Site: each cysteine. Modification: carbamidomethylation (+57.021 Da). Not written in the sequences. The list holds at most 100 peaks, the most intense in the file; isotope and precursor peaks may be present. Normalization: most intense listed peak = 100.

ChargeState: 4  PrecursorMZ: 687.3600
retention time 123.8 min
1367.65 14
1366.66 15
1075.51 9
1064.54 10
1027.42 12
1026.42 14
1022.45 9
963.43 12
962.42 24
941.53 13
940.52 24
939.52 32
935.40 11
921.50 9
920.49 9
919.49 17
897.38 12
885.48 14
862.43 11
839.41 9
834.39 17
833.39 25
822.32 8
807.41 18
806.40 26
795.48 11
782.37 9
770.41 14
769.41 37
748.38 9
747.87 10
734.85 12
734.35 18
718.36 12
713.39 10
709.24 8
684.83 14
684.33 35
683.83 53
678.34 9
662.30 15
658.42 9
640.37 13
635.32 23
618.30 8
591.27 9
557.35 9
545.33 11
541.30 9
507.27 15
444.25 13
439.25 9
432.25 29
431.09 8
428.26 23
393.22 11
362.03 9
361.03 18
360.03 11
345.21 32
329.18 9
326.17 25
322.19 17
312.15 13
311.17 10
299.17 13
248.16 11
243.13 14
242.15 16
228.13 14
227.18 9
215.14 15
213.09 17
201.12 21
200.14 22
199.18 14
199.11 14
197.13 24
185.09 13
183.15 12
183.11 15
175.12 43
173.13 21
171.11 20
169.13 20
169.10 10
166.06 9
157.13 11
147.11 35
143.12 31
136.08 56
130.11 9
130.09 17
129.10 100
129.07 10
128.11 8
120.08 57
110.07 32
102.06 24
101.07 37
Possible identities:
1. KVSEPVEIGIQVTPDEDDHLLSPTK (prob. 0.99)
Modified residues: none; Elemental formula: C120H196N30O43; Calculated mass: 2745.4073 Da; Mass error: +1.3 ppm; Share of listed intensity explained: 40%; Cleavages seen: 13 of 24; Protein: B-cell lymphoma/leukemia 11B (BCL11B, Q9C0K0); Neutral mass: 2745.411 Da; Order not fixed by the main ion series: K1-E4, I8-G9, I10-V12, P14-D18, H19-L20
Fragment annotation: immonium Q (101.07) | immonium E (102.06) | immonium H (110.07) | y1-18 (129.10) | y1-17 (130.09) | y1-18 M+1 (130.11) | y1 (147.11) | y2 (248.16) | int GIQ (299.17) | int QVT-18 (311.17) | int EPV (326.17) | int QVT (329.18) | y3 (345.21) | y4 (432.25) | int PVEI (439.25) | b4 (444.25) | b5 (541.30) | y5 (545.33) | b6 (640.37) | y12^2+ (683.83) | y12^2+ M+1 (684.33) | y12^2+ M+2 (684.83) | y13^2+ (734.35) | y13^2+ M+1 (734.85) | b7 (769.41) | b7 M+1 (770.41) | y7 (795.48) | b9 (939.52) | b9 M+1 (940.52) | b9 M+2 (941.53) | y12 (1366.66)

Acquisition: Organism: Homo sapiens. Conditions of this sample: material: peripheral blood mononuclear cells; treatment: inflammatory stimulation plus dexamethasone; extract: nuclear proteins; method: Q Exactive LC-MS/MS. The proteins underwent trypsin digestion. The data were collected using HCD fragmentation.